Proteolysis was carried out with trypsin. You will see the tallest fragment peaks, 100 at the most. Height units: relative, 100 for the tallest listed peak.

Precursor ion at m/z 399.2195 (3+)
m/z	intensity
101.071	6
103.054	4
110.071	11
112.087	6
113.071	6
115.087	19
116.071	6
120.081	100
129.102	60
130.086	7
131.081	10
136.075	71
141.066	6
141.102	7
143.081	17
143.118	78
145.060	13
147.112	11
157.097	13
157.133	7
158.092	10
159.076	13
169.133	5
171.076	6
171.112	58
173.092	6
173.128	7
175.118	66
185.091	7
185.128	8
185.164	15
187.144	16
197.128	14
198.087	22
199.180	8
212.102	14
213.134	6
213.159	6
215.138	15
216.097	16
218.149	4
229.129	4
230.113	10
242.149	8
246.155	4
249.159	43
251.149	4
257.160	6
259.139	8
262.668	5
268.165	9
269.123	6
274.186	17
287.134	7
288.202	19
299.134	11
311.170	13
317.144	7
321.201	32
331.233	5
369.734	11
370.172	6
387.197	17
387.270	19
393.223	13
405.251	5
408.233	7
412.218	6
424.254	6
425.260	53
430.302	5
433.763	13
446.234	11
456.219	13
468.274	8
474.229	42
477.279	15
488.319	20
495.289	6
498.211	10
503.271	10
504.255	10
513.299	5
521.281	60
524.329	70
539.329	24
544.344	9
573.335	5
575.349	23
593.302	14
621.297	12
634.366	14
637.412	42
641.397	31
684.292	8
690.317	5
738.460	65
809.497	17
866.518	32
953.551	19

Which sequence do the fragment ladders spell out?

The precursor sits at m/z 399.2195 with charge 3+, so the neutral mass is 1194.637 Da.

y series from the C-terminal end, starting value H2O + H+ (19.018):
y1 175.118: +156.100 = R
y2 274.186: +99.068 = V
y3 387.270: +113.084 = L/I
y4 488.319: +101.049 = T
y5 575.349: +87.030 = S
MH+ - last y ion: 620.29 = a gap, left open

b series, N-terminal end first, starting from the mass of a proton (1.007):
b(n) 387.197: +386.190 = a gap, left open
b(n) 474.229: +87.032 = S
b(n) 621.297: +147.068 = F

The steps fix (386.190 Da)SFSTLVR, where a mass stands for residues that they leave open. Leu and Ile weigh the same, so both are written L.

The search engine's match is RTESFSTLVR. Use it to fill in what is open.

RTE weighs 386.191, for the gap of 386.190.
The whole peptide comes to 1194.636 Da, against 1194.637 measured.

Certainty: firm
Fragment ions: 120.081 imm(F), 175.118 y1, 474.229 b4, 575.349 y5, 488.319 y4, 387.270 y3, 274.186 y2, 387.197 b3, 593.302 a5, 456.219 b4-H2O, 621.297 b5, 446.234 a4, 158.092 y1-NH3, 257.160 y2-NH3, 112.087 imm(R-NH3), 370.172 b3-NH3, 690.317 b6-H2O